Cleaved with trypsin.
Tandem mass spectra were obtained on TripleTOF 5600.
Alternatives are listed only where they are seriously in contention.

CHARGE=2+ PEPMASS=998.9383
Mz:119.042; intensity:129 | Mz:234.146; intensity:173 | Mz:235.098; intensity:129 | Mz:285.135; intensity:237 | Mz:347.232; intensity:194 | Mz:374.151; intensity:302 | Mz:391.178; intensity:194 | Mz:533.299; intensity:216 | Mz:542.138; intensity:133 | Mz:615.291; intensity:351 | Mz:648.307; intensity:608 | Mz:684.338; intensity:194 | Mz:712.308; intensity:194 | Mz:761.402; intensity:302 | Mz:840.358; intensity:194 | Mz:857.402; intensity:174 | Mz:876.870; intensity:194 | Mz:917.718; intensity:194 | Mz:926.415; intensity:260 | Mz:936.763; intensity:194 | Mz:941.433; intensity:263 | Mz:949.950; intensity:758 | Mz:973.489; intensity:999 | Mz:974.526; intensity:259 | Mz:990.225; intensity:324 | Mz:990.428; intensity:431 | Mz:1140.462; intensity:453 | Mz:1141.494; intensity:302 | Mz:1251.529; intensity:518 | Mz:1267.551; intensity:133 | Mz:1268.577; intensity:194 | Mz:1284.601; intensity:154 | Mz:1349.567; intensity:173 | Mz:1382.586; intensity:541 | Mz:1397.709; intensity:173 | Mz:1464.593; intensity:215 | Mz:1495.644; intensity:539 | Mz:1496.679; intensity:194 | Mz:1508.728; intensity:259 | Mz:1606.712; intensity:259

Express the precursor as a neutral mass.
It is 1995.862 Da, since (m/z − 1.00728) × 2 gives that value.

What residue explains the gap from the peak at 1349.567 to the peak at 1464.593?
Observed difference: 115.026. Matching residue: aspartate (D). Residue mass: 115.027.

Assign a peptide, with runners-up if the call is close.
NMQQLNQS[+79.9663]PDIDGELSK (very high, 99%)

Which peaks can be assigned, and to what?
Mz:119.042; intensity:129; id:? | Mz:234.146; intensity:173; id:y2 | Mz:235.098; intensity:129; id:? | Mz:285.135; intensity:237; id:? | Mz:347.232; intensity:194; id:y3 | Mz:374.151; intensity:302; id:b3 | Mz:391.178; intensity:194; id:? | Mz:533.299; intensity:216; id:y5 | Mz:542.138; intensity:133; id:? | Mz:615.291; intensity:351; id:b5 | Mz:648.307; intensity:608; id:y6 | Mz:684.338; intensity:194; id:? | Mz:712.308; intensity:194; id:b6-NH3 | Mz:761.402; intensity:302; id:y7 | Mz:840.358; intensity:194; id:b7-NH3 | Mz:857.402; intensity:174; id:b7 | Mz:876.870; intensity:194; id:? | Mz:917.718; intensity:194; id:? | Mz:926.415; intensity:260; id:b8-H3PO4 | Mz:936.763; intensity:194; id:? | Mz:941.433; intensity:263; id:? | Mz:949.950; intensity:758; id:precursor-H3PO4++ | Mz:973.489; intensity:999; id:y9 | Mz:974.526; intensity:259; id:? | Mz:990.225; intensity:324; id:? | Mz:990.428; intensity:431; id:precursor-NH3++ | Mz:1140.462; intensity:453; id:y10 | Mz:1141.494; intensity:302; id:? | Mz:1251.529; intensity:518; id:y11-NH3 | Mz:1267.551; intensity:133; id:? | Mz:1268.577; intensity:194; id:? | Mz:1284.601; intensity:154; id:y12-H3PO4 | Mz:1349.567; intensity:173; id:b11 | Mz:1382.586; intensity:541; id:y12 | Mz:1397.709; intensity:173; id:y13-H3PO4 | Mz:1464.593; intensity:215; id:b12 | Mz:1495.644; intensity:539; id:y13 | Mz:1496.679; intensity:194; id:? | Mz:1508.728; intensity:259; id:? | Mz:1606.712; intensity:259; id:y14-NH3

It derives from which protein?
EMB2765 (AXX17_At2g35650, A0A178VV92), residues 1470 to 1486 (not unique: other genes encoding it, 2).